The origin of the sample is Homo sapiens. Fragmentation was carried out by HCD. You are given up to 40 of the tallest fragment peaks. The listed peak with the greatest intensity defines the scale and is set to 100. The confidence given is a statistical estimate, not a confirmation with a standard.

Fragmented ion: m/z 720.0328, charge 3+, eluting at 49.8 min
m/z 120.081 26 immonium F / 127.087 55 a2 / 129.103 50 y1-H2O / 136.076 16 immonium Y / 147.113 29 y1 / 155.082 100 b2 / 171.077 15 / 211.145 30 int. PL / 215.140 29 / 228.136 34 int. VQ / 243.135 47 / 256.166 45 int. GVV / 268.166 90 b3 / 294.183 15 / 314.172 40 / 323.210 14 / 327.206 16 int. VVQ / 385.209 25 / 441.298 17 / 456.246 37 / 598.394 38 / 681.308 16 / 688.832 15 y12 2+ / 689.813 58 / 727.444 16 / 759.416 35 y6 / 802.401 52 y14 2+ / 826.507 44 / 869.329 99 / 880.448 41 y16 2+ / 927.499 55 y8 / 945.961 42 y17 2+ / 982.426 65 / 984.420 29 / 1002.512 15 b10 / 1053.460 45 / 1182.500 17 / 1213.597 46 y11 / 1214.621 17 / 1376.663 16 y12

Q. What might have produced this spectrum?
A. GPLMGVVQYGDNPATHFNLK
Chance of being right: 0.99

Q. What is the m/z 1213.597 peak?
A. m/z 1213.597 is y11: the last 11 residues (GDNPATHFNLK), charge 1+.

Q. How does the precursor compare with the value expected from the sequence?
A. The calculated value is m/z 720.0298, and the resulting error is +4.1 ppm.

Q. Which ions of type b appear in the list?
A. b2, b3 and b10.

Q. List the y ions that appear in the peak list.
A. y1, y6, y8, y11, y12, y14, y16 and y17.